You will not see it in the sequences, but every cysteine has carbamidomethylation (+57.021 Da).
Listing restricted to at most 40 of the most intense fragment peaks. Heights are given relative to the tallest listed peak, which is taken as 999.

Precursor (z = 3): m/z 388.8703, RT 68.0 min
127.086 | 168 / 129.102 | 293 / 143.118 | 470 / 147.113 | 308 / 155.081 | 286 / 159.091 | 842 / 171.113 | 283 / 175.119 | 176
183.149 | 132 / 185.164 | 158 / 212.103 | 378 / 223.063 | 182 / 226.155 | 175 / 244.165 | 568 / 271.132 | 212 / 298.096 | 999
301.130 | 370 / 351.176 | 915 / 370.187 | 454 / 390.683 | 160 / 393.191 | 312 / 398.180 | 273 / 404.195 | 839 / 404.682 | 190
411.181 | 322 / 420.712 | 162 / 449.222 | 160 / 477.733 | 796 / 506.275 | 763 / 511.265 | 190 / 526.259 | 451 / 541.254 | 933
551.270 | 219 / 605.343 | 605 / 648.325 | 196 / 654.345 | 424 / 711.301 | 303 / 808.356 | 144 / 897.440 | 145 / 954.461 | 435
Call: LPGGWLHCPK [firm, 99%]
Molecular formula: C54H81N15O12S
Monoisotopic mass: 1163.5910 Da
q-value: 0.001
Source protein: Solute carrier family 15 member 3 (SLC15A3, Q8IY34)
Residues: 519-528
Taxon: Homo sapiens
Measured neutral mass: 1163.589 Da
Peptide ends: one end was not made by the enzyme
Peak assignments: 127.086 (internal PG-CO), 129.102 (y1-H2O), 147.113 (y1), 155.081 (internal PG), 159.091 (immonium W), 183.149 (a2), 212.103 (internal PGG), 226.155 (y2-H2O), 244.165 (y2), 271.132 (y4^2+), 298.096 (internal HC), 301.130 (internal GGW), 351.176 (y9^3+), 398.180 (internal PGGW), 404.195 (y3), 411.181 (internal LHC), 420.712 (y6^2+), 449.222 (y7^2+), 477.733 (y8^2+), 511.265 (b5), 526.259 (y9^2+), 541.254 (y4), 648.325 (internal PGGWLH), 654.345 (y5), 897.440 (y7), 954.461 (y8)

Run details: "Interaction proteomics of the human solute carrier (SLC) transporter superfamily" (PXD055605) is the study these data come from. The specimen is from Homo sapiens. Experimental condition: strain: HEK 293 Jump In T-REx; material: cells; genotype: overexpression of strep-HA-tagged SLC15A3; treatment: doxycycline induction; dose: 1 µg/mL doxycycline; time: 24 h induction; medium: high-glucose DMEM with 10% FBS; extract: StrepTactin affinity purification. Proteins were cut into peptides with trypsin. Mass spectrometer Q Exactive, fragmentation HCD.